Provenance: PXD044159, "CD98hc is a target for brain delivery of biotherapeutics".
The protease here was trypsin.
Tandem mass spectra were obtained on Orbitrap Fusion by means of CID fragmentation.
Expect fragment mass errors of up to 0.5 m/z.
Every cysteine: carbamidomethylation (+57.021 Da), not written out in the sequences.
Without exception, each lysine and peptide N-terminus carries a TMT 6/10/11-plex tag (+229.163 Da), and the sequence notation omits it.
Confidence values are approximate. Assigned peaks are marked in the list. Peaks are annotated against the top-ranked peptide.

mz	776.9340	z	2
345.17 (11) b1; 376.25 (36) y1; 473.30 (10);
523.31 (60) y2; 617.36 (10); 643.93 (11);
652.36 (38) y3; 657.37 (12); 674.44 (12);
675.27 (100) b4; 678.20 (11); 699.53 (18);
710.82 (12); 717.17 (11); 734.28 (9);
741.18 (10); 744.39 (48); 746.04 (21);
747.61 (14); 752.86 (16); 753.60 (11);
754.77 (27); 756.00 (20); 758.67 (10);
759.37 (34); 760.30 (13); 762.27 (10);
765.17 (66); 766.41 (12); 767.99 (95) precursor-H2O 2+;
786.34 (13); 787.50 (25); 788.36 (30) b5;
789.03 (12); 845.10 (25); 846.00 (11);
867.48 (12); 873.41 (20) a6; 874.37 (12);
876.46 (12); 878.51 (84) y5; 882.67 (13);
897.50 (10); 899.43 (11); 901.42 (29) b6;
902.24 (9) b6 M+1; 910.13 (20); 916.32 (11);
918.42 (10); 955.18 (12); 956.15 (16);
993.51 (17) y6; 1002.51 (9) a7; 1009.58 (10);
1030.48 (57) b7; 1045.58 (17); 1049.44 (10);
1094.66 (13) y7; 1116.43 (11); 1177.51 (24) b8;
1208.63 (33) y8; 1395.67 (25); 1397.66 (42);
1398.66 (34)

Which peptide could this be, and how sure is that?
- DNTDLIEFK, probability 99%